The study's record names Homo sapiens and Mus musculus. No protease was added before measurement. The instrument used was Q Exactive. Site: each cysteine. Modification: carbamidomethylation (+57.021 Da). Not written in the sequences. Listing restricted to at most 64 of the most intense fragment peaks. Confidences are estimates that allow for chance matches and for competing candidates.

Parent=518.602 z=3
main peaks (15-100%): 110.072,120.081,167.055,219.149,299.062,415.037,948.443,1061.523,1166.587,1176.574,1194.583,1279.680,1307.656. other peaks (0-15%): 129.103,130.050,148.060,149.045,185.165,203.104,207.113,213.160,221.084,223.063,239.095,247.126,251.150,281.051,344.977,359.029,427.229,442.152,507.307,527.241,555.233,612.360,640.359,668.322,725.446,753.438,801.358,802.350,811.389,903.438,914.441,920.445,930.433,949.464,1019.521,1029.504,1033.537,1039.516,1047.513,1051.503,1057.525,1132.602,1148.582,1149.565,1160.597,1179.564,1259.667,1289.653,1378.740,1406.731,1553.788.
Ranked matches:
* FVKQHLCGSHLVE (confidence 99%)
Modified residues: only the fixed ones
Calculated monoisotopic mass: 1552.7820 Da
Bond coverage: 8 of 12
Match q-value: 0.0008
Protein match: Insulin-2 (Ins2, P01326)
Protein positions: 25-37
Taxon: Mus musculus
Neutral mass: 1552.784 Da
Order taken from the database: F1-K3, C7-S9
Fragment ions: [(1194.583, "b10"), (1166.587, "a10"), (120.081, "immonium F"), (1307.656, "b11"), (219.149, "a2"), (1279.680, "a11"), (110.072, "immonium H"), (1176.574, "b10-H2O"), (148.060, "y1"), (247.126, "y2"), (1057.525, "b9"), (612.360, "a5"), (1378.740, "a12"), (1553.788, "precursor"), (185.165, "internal-LV-CO"), (725.446, "a6"), (1406.731, "b12"), (213.160, "internal-LV"), (801.358, "y7"), (1289.653, "b11-H2O"), (130.050, "y1-H2O"), (914.441, "y8"), (251.150, "internal-HL"), (1179.564, "y10"), (640.359, "b5"), (1039.516, "b9-H2O"), (442.152, "internal-CGSH"), (507.307, "internal-KQHL"), (1051.503, "y9"), (753.438, "b6")]